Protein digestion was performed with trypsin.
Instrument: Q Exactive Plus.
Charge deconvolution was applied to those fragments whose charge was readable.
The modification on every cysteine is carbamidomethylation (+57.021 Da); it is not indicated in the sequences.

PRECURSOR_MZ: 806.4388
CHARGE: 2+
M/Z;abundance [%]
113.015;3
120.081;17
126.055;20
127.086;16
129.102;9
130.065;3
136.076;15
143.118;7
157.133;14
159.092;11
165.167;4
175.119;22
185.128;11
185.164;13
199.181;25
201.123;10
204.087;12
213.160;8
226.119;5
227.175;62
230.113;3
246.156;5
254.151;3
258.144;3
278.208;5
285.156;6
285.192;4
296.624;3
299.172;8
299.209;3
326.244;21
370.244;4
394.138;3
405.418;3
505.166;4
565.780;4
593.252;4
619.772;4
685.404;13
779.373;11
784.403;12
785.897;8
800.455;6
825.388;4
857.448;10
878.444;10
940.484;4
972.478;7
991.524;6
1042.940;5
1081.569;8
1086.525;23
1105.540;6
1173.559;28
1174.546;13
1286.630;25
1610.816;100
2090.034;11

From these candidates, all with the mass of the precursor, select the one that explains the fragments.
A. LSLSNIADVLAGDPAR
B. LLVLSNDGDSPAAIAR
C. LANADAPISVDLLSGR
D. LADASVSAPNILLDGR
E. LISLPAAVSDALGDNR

Candidate B, LLVLSNDGDSPAAIAR.

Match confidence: confident, 99%
Assigned peaks:
175.119 → y1
199.181 → a2
227.175 → b2
246.156 → y2
326.244 → b3
685.404 → y7
857.448 → y9
972.478 → y10
1086.525 → y11
1173.559 → y12
1286.630 → y13